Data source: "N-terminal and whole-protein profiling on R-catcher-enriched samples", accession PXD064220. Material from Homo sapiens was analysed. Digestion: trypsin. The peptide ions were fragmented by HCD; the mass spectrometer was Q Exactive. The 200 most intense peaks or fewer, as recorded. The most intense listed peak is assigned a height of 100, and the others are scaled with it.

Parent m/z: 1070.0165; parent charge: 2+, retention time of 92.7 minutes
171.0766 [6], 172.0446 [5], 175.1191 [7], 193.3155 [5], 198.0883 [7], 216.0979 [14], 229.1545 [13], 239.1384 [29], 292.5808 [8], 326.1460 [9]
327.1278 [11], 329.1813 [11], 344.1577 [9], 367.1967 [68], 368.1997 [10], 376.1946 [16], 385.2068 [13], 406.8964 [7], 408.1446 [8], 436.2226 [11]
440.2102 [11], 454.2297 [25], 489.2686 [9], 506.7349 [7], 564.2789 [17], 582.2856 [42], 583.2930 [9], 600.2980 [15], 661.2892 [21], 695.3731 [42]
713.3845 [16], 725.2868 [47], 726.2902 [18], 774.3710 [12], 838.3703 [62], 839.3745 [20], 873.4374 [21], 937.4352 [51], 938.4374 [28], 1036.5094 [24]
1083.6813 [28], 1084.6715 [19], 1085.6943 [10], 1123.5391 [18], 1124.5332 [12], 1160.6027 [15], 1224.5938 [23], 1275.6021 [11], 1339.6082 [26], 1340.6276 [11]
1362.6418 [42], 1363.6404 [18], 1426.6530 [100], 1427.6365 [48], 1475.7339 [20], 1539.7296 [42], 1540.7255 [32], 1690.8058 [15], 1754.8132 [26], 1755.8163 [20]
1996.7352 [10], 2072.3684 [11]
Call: E(me)LQSQISDTSVVLSM(ox)DNSR (prob. 90%)
Modifications: methylation on E1 and oxidation on M15; Bond coverage: 12 of 18; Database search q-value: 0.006; Precursor neutral mass: 2138.018 Da; Stretches of unproven order: E1-Q3, S4-Q5, S14-D16, N17-S18
Labelled peaks:
ion	m/z
y_13	1426.6530
b_3-H2O	367.1967
y_7	838.3703
y_8	937.4352
y_6	725.2868
b_6-H2O	695.3731
y_13-CH4SO	1362.6418
y_14	1539.7296
b_5-H2O	582.2856
y_14 iso1	1540.7255
b_2-H2O	239.1384
y_8 iso1	938.4374
y_16	1754.8132
y_12	1339.6082
b_4-H2O	454.2297
y_9	1036.5094
y_11	1224.5938
y_8-CH4SO	873.4374
y_6-CH4SO	661.2892
y_7 iso1	839.3745
y_14-CH4SO	1475.7339
y_16 iso1	1755.8163
y_13-CH4SO iso1	1363.6404
y_10	1123.5391
y_6 iso1	726.2902
y_3	376.1946
b_6	713.3845
b_5	600.2980
int QS	216.0979
b_3	385.2068
a_2	229.1545
y_7-CH4SO	774.3710
y_10 iso1	1124.5332
int LQS	329.1813
b_3-H2O iso1	368.1997
b_5-H2O iso1	583.2930
int QSQ-H2O	326.1460
int QSQ	344.1577
y_1	175.1191
int QS-H2O	198.0883